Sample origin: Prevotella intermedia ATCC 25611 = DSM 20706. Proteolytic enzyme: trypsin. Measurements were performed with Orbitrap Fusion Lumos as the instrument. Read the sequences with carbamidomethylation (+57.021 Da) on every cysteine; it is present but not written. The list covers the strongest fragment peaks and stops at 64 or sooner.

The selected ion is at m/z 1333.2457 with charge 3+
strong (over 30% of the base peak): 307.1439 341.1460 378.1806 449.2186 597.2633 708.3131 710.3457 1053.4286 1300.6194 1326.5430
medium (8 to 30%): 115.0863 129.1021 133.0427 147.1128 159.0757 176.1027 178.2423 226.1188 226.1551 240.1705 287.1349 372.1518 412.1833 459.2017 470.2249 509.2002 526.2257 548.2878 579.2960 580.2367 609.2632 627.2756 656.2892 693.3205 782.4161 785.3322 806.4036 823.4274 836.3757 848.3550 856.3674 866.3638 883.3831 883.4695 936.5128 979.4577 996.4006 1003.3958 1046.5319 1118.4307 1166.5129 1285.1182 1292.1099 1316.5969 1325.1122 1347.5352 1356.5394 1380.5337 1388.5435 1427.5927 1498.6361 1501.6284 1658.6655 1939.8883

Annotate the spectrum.
1053.4286,y10
341.1460,internal-PQD
449.2186,y4
597.2633,internal-PQDANA
378.1806,y3
1326.5430,y12
307.1439,y2
708.3131,y6
836.3757,y8
1166.5129,y11
526.2257,internal-PQDAN
1427.5927,y13
1388.5435,y25 2+
656.2892,internal-PKEDAD
287.1349,b3
412.1833,internal-PQDA
548.2878,y5
226.1188,internal-QP
1356.5394,y25-CH4SO 2+
979.4577,b10-NH3
1658.6655,y15
129.1021,y1-H2O
1498.6361,y14
996.4006,y9
147.1128,y1
866.3638,b9-NH3
883.3831,b9
609.2632,b6-H2O
1501.6284,y27 2+
372.1518,internal-DANA
159.0757,b2
470.2249,internal-PKED
133.0427,imm(C(cam))
627.2756,b6
226.1551,internal-PK

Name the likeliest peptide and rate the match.
TGQPQDANAILIPKEDADEAM(+15.99)DCATCIGCGACVAACK
Reliability: almost certain, 99%

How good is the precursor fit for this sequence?
Calculation gives m/z 1333.2436, hence an error of +1.6 ppm.

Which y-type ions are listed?
y1, y2, y3, y4, y5, y6, y8, y9, y10, y11, y12, y13, y14, y15, y25 and y27.

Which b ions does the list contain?
b2, b3, b6 and b9.

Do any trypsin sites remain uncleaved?
No cut occurred after K14, so the count is 1.